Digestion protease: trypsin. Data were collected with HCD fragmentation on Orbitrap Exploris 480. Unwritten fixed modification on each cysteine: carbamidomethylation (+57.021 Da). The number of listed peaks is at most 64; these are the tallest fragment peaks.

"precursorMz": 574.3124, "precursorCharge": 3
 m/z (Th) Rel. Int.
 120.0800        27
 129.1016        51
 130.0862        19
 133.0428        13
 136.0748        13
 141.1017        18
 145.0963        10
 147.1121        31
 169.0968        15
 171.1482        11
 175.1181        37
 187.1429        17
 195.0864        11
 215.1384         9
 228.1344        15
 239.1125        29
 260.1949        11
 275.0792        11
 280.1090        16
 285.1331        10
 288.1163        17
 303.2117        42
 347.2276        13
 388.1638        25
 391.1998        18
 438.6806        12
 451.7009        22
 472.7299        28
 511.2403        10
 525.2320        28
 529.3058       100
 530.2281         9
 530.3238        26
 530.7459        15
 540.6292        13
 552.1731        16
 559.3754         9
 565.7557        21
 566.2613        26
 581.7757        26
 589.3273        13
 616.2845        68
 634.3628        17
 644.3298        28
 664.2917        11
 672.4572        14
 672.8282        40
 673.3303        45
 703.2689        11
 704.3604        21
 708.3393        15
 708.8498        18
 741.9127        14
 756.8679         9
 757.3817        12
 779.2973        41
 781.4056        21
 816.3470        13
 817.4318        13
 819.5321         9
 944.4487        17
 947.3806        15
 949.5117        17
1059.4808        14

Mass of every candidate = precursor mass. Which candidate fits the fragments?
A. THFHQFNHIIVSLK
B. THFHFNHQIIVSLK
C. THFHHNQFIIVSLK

C - THFHHNQFIIVSLK. The number of matched b and y ions is 9 for A, 9 for B and 11 for C.

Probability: 99%
Interpreted peaks:
  147.1121 y_1
  260.1949 y_2
  347.2276 y_3
  559.3754 y_5
  672.4572 y_6
  819.5321 y_7
  741.9127 y_12++
  540.6292 y_13+++
  239.1125 b_2
  451.7009 b_7++
  525.2320 b_8++
  581.7757 b_9++
  129.1016 y_1-H2O
  130.0862 y_1-NH3
  215.1384 y_4-NH3++
  120.0800 imm(F)